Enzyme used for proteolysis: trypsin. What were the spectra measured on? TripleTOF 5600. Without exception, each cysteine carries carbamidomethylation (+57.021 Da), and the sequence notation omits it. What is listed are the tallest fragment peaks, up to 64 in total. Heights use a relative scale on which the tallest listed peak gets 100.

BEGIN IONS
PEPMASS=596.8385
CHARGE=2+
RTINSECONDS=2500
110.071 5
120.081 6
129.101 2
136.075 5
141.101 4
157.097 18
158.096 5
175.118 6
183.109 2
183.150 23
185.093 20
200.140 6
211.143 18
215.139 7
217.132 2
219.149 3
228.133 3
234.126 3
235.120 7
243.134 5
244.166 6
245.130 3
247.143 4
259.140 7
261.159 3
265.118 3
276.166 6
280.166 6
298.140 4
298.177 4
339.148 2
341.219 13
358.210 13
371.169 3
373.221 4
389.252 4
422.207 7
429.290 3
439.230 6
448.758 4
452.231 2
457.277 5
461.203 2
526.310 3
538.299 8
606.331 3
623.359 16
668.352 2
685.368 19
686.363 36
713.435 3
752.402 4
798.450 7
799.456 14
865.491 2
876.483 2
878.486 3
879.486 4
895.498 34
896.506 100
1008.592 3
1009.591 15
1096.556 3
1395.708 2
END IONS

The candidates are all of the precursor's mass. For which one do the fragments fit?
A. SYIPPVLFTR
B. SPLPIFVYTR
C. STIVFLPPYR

Answer: B
Totals of matched b and y ions: 2 for A, 10 for B and 1 for C.

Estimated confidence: almost certain
Annotation: 175.118: y1, 276.166: y2, 439.230: y3, 538.299: y4, 685.368: y5, 798.450: y6, 895.498: y7, 1008.592: y8, 185.093: b2, 298.177: b3, 259.140: y2-NH3, 422.207: y3-NH3, 668.352: y5-NH3, 878.486: y7-NH3, 280.166: b3-H2O, 157.097: a2, 358.210: int. PIF, 120.081: imm(F), 136.075: imm(Y)